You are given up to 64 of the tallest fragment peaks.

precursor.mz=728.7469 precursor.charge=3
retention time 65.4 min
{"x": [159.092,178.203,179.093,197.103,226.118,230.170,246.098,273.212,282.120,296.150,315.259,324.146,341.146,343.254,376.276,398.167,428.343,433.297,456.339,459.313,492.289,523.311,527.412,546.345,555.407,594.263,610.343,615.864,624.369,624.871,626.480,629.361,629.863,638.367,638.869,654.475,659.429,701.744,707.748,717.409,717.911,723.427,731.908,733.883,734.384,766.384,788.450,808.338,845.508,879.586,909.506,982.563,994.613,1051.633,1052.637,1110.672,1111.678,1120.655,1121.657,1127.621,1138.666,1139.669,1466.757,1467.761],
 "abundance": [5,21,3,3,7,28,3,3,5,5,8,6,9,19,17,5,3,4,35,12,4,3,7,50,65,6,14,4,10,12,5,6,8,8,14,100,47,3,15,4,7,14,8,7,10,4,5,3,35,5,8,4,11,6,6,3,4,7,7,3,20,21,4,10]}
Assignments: 159.092 -> W immonium; 226.118 -> PQ internal; 230.170 -> intact tag; 282.120 -> GSH internal; 296.150 -> HW-CO internal; 315.259 -> a1; 324.146 -> HW internal; 341.146 -> PQD internal; 343.254 -> b1; 376.276 -> y1; 398.167 -> PQDG internal; 428.343 -> a2; 456.339 -> b2; 459.313 -> y2-CH4SO; 523.311 -> y2; 527.412 -> a3; 546.345 -> y3-CH4SO; 555.407 -> b3; 610.343 -> y3; 626.480 -> a4; 629.361 -> b10-H2O++; 629.863 -> b10-H2O++ iso1; 638.367 -> b10++; 654.475 -> b4; 659.429 -> y4-CH4SO; 723.427 -> y4; 845.508 -> y5-CH4SO; 879.586 -> b6; 909.506 -> y5; 982.563 -> y6-CH4SO; 994.613 -> b7; 1051.633 -> b8; 1052.637 -> b8 iso1; 1110.672 -> a9; 1111.678 -> a9 iso1; 1120.655 -> b9-H2O; 1121.657 -> b9-H2O iso1; 1138.666 -> b9; 1139.669 -> b9 iso1; 1466.757 -> y11-CH4SO
Sequences that fit:
1) [TMT6plex]-LLVVPQDGSHWLSM[Oxidation]K[TMT6plex] [0.99]
Modified residues: a TMT 6/10/11-plex tag on the N-terminus, oxidation on M14 and a TMT 6/10/11-plex tag on K15 | Error: +0.5 ppm | Share of listed intensity explained: 79% | Backbone bonds with an ion: 13 of 14 | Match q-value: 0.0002 | Measured neutral mass: 2183.219 Da

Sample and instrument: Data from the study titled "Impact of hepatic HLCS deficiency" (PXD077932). Sample: Mus musculus. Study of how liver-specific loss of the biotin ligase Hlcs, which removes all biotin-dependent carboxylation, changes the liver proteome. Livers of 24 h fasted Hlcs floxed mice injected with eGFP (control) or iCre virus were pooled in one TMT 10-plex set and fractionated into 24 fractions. Experimental condition: run type: fraction series; material: liver; genotype: Hlcs floxed; time: 24 h fasted; tmt mix: eGFP-injected control and iCre-injected Hlcs liver knockout; fraction: 24. Proteins were proteolysed with trypsin. Note that the data were acquired on Orbitrap Fusion Lumos with HCD fragmentation.